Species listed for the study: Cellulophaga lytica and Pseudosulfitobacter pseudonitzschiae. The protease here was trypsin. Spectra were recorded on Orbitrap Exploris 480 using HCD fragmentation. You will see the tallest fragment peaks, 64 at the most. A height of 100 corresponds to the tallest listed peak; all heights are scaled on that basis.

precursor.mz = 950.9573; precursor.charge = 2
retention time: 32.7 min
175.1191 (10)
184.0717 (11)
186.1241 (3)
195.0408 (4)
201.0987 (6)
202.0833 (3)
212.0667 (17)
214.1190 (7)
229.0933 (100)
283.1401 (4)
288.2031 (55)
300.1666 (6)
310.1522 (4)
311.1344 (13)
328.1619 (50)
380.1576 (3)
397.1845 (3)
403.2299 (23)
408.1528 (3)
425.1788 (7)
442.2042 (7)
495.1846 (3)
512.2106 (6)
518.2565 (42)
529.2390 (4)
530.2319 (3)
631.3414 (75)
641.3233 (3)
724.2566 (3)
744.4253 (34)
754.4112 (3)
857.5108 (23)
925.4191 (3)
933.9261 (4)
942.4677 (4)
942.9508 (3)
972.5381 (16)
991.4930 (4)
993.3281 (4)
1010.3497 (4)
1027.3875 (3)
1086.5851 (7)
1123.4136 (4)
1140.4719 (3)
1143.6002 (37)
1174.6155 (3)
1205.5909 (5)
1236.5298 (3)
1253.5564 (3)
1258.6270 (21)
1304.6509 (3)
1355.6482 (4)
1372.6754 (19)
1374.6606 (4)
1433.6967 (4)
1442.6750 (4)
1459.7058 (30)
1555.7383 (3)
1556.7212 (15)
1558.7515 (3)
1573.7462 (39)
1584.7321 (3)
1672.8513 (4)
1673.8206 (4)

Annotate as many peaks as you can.
y1 175.1191 | NS-H2O internal 184.0717 | NV-CO internal 186.1241 | a2 201.0987 | NS internal 202.0833 | b2-NH3 212.0667 | NV internal 214.1190 | b2 229.0933 | y2 288.2031 | a3 300.1666 | b3-H2O 310.1522 | b3-NH3 311.1344 | b3 328.1619 | y3 403.2299 | b4-NH3 425.1788 | b4 442.2042 | b5-NH3 512.2106 | y4 518.2565 | b5 529.2390 | y5 631.3414 | y6 744.4253 | y7 857.5108 | y8 972.5381 | y9 1086.5851 | y10 1143.6002 | y11 1258.6270 | y12-NH3 1355.6482 | y12 1372.6754 | y13-NH3 1442.6750 | y13 1459.7058 | y14-H2O 1555.7383 | y14-NH3 1556.7212 | y14 1573.7462

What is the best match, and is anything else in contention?
NNVNSNDGNDLIIDDLR - 0.99
Probable second peptide in the scan: GNPTVEVDVILEDGTMGR (2+), giving y9 991.4930 | y11 1205.5909 | y12 1304.6509 | y13 1433.6967